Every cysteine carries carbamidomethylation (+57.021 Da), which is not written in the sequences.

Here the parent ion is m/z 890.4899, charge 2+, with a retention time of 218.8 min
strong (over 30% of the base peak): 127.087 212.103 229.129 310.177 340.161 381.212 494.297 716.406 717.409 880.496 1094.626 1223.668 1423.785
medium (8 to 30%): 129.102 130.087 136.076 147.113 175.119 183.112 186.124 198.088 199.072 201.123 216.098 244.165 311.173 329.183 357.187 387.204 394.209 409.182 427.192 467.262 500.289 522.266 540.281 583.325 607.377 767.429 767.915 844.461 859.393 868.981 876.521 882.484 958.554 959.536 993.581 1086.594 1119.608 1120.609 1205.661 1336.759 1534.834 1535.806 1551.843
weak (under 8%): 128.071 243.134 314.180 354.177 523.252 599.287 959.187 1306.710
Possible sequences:
* [Carbamyl]-GKQSLETICLLLAYK, 98%
Modified residues: carbamylation on the N-terminus | Chemical formula: C79H134N20O24S | Mass error: +2.9 ppm | Precursor neutral mass: 1778.965 Da
Peaks accounted for: y1 (147.113), y2 (310.177), y3 (381.212), y4 (494.297), y5 (607.377), y7 (880.496), y8 (993.581), y9 (1094.626), y10 (1223.668), y11 (1336.759), y12 (1423.785), y13 (1551.843), b2 (229.129), b3 (357.187), y1-H2O (129.102), y1-NH3 (130.087), y10-H2O (1205.661), y13-NH3++ (767.915), b2-NH3 (212.103), b3-NH3 (340.161), b4-NH3 (427.192), b5-NH3 (540.281), int. SL-H2O (183.112), int. QS-H2O (198.088), int. SL (201.123), int. QS (216.098), int. LE (243.134), int. QSL-H2O (311.173), int. QSL (329.183), int. ICL (387.204), int. ICLL (500.289), Imm-Y (136.076)

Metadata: Sample origin: Homo sapiens. Sample conditions: strain: LoVo. Digestion enzyme: trypsin. Ions fragmented via HCD.